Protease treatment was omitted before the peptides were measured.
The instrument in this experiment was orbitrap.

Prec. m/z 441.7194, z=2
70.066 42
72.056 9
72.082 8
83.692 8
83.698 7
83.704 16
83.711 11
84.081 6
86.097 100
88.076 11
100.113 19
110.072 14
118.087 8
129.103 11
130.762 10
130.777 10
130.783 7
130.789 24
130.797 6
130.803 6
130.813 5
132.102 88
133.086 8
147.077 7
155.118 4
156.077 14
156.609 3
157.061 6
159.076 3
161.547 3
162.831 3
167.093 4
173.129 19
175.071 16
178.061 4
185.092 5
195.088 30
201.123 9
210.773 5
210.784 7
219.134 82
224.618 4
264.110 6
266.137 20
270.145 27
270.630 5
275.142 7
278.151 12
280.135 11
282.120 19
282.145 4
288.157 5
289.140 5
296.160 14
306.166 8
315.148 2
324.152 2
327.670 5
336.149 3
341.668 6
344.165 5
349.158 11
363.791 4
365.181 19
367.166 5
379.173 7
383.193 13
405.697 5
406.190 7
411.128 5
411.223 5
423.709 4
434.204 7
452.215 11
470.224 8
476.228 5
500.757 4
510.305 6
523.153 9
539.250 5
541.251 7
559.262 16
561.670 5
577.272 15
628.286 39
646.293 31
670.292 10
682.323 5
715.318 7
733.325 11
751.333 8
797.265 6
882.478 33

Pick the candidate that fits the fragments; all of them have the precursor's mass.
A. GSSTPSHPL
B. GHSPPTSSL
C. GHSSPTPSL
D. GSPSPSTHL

Choice B, GHSPPTSSL. Tally of matched b and y ions: 2 for A, 10 for B, 5 for C and 2 for D.

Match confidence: almost certain, 99%
Annotation:
70.066 immonium P
86.097 immonium L/I
110.072 immonium H
132.102 y(1)
147.077 internal SS-28
157.061 internal SS-18
167.093 a(2)
175.071 internal SS
185.092 internal SP
195.088 b(2)
201.123 y(2)-18
219.134 y(2)
264.110 b(3)-18
278.151 internal PPT-18
280.135 b(6)-18^2
282.120 b(3)
282.145 internal SPP
288.157 y(3)-18
289.140 b(6)^2
296.160 internal PPT
306.166 y(3)
367.166 b(8)-18^2
379.173 b(4)
383.193 internal SPPT
470.224 internal PPTSS
476.228 b(5)
559.262 b(6)-18
577.272 b(6)
646.293 b(7)-18
733.325 b(8)-18
751.333 b(8)